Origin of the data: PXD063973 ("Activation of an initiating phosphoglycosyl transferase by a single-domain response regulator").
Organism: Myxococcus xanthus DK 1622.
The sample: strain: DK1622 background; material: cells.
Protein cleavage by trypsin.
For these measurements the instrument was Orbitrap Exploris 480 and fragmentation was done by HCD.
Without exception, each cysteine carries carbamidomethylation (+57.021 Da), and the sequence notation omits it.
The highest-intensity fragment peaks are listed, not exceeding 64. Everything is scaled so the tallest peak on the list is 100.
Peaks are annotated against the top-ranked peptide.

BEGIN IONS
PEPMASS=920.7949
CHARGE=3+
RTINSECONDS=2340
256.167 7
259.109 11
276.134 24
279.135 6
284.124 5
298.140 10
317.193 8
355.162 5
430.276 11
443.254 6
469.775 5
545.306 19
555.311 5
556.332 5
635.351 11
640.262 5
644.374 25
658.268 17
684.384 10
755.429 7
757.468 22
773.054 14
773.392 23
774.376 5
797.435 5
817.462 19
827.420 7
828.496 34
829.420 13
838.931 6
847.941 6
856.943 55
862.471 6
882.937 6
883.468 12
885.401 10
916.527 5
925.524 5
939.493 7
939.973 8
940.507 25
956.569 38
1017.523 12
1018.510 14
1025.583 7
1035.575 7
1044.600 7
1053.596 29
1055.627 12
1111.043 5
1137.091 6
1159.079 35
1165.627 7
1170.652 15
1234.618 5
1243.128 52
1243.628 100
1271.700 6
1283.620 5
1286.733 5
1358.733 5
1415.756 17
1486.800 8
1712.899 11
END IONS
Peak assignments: 635.351 (y5) | 862.471 (y7) | 1165.627 (y10) | 882.937 (y15^2+) | 1017.523 (y18^2+) | 1159.079 (y21^2+) | 1243.128 (y23^2+) | 276.134 (b2) | 1234.618 (y23-17^2+) | 259.109 (b2-17) | 1283.620 (b13-18) | 1243.628 (y23^2+ 13C)
Proposed peptide: FQPAPADGVLPEGFFTTTNLPTYVR with a sodium ion in place of a proton (+21.982 Da); the site is not settled
Estimated probability: 0.40
Neutral mass: 2759.363 Da